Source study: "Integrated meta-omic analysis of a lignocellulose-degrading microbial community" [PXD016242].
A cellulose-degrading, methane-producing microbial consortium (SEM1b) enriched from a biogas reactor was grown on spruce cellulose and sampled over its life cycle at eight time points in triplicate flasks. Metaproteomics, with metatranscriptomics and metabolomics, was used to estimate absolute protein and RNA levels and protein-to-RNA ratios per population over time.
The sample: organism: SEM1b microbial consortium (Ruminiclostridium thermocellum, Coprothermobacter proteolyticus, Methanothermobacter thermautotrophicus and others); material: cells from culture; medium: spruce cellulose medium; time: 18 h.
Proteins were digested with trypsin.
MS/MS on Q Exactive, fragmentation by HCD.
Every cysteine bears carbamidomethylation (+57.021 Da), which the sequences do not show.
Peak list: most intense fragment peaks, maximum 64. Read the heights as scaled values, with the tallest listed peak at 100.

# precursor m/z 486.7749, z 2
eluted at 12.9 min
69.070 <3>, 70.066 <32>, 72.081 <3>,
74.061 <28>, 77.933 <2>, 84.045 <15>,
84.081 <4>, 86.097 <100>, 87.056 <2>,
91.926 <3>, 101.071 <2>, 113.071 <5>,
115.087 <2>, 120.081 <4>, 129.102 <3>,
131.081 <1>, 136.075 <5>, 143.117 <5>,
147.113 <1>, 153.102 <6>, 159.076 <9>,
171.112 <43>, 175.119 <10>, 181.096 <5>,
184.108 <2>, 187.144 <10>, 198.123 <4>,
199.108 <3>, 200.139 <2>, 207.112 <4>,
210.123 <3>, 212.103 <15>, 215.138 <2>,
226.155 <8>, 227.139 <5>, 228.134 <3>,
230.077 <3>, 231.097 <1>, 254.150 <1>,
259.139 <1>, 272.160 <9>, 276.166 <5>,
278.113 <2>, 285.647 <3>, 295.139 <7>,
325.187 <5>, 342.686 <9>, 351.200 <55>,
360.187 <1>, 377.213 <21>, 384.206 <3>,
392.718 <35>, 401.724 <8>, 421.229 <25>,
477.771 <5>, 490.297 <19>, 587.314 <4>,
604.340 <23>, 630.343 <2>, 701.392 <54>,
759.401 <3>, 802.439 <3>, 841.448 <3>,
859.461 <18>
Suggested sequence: IGTPNITTR
Conf.: near certain, 99%
Modified residues: none
Calculated monoisotopic mass: 971.5400 Da
Bonds covered: 8 of 8
From protein: Serine hydroxymethyltransferase (glyA, B5Y8G6)
Position in protein: 360-368
Taxon: Coprothermobacter proteolyticus
Neutral mass: 971.535 Da
Order taken from the database: none
Marked peaks: imm P = 70.07, imm T = 74.06, imm L/I = 86.10, imm N = 87.06, int GT-CO = 131.08, a2 = 143.12, b2-H2O = 153.10, int GT = 159.08, b2 = 171.11, y1 = 175.12, int TP-H2O = 181.10, int PN-CO = 184.11, int IT-CO = 187.14, int TP = 199.11, int NI-CO = 200.14, int PN = 212.10, int IT = 215.14, int NI = 228.13, b3-H2O = 254.15, y2-NH3 = 259.14, b3 = 272.16, y2 = 276.17, int PNI = 325.19, y6-NH3²⁺ = 342.69, y6²⁺ = 351.20, y3-NH3 = 360.19, y3 = 377.21, y7-H2O²⁺ = 392.72, y7²⁺ = 401.72, y8-H2O²⁺ = 421.23, precursor-H2O²⁺ = 477.77, y4 = 490.30, y5-NH3 = 587.31, y5 = 604.34, y6 = 701.39, y7 = 802.44, y8-H2O = 841.45, y8 = 859.46